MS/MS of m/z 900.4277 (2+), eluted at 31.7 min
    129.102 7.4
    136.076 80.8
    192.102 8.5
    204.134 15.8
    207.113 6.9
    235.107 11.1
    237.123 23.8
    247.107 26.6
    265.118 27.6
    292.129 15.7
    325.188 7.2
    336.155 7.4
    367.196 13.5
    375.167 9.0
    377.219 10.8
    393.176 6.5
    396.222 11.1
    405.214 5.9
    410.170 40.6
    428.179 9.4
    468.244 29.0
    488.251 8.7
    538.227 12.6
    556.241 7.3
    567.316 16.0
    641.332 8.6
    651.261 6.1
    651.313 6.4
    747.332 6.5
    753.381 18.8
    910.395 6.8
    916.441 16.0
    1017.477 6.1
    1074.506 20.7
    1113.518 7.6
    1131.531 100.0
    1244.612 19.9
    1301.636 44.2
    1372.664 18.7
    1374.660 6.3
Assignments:
204.13: y2 +GK
367.20: y3 +Y
468.24: y4 +T
567.32: y5 +V
753.38: y7 +GE
916.44: y8 +Y
1017.48: y9 +T
1074.51: y10 +G
1131.53: y11 +G
1244.61: y12 +I
1301.64: y13 +G
651.31: y13(2+)
1372.66: y14 +A
265.12: b2 +YT
428.18: b3 +Y
556.24: b5 +AG
129.10: y1-18
1113.52: y11-18
247.11: b2-18
410.17: b3-18
538.23: b5-18
237.12: a2
207.11: internal-YA-28
235.11: internal-YA
292.13: internal-YAG
336.16: internal-TYA
393.18: internal-TYAG
405.21: internal-YAGI
136.08: imm Y
Proposed peptides:
#1 YTYAGIGGTYGEVTYGK [almost certain, 99%]
Precursor mass error: -0.3 ppm
Intensity explained: 87%
Species: Vibrio cholerae
Stretches of unproven order: Y1-T2, G11-E12, G16-K17

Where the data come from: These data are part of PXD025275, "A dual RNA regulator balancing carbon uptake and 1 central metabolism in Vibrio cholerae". Source organism: Vibrio cholerae O1 biovar El Tor str. N16961. The peptides come from proteins digested with trypsin. Measured on Q Exactive Plus (HCD).